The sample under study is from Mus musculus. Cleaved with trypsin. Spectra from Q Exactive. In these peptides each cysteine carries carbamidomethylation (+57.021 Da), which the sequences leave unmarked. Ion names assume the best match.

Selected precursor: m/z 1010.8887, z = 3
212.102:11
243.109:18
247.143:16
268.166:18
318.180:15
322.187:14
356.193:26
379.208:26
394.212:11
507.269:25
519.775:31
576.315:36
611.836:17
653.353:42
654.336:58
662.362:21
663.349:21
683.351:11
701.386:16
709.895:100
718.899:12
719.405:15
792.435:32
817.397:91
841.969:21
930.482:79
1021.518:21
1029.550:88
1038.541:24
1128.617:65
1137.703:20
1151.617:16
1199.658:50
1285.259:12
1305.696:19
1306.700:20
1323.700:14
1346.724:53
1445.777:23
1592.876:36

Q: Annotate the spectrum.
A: 212.102 int PN, 243.109 b2, 247.143 int VF, 318.180 int VFA, 322.187 y2, 356.193 b3, 379.208 y3, 394.212 int FVF, 507.269 y4, 654.336 y5, 662.362 b6-H2O, 663.349 b6-NH3, 817.397 y6, 930.482 y7, 1029.550 y8, 1128.617 y9, 1199.658 y10, 1346.724 y11

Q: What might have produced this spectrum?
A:
1. QNLPNLM[Oxidation]NLIATVFVFAVVIYFQGFR | probable, 90%

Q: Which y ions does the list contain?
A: y2, y3, y4, y5, y6, y7, y8, y9, y10 and y11.